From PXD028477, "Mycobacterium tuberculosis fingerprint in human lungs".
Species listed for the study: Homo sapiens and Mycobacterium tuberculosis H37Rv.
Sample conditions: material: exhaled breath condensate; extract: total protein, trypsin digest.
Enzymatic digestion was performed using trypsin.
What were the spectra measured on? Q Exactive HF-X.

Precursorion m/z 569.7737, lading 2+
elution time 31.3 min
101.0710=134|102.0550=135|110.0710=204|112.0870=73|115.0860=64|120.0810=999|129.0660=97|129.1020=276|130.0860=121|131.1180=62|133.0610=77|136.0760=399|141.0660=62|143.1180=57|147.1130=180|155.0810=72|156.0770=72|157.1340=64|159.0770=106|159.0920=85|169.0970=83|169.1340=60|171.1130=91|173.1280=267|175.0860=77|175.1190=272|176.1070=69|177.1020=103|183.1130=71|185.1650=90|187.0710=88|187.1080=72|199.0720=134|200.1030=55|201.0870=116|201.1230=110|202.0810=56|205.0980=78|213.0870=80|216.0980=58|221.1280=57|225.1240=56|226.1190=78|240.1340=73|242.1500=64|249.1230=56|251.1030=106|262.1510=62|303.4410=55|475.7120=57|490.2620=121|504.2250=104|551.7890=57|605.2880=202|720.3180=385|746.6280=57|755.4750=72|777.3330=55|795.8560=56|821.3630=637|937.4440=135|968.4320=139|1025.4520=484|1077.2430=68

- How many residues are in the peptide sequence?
  Residue count: 10.

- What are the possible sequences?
  - LGFTDDEVSR (99%)

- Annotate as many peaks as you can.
  102.0550 [immonium E], 112.0870 [immonium R-NH3], 120.0810 [immonium F], 143.1180 [a2], 169.0970 [internal-VS-H2O], 171.1130 [b2], 175.1190 [y1], 177.1020 [internal-GF-CO], 187.1080 [internal-VS], 205.0980 [internal-GF], 221.1280 [internal-FT-CO], 249.1230 [internal-FT], 262.1510 [y2], 475.7120 [y8-H2O 2+], 490.2620 [y4], 504.2250 [y9-H2O 2+], 605.2880 [y5], 720.3180 [y6], 821.3630 [y7], 968.4320 [y8], 1025.4520 [y9]

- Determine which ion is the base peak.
  m/z 120.0810 is assigned as immonium F, that is, the immonium ion of phenylalanine.

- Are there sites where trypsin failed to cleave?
  Zero missed sites.

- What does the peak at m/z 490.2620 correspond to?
  m/z 490.2620 is assigned as y4, that is, the last 4 residues (EVSR), charge 1+.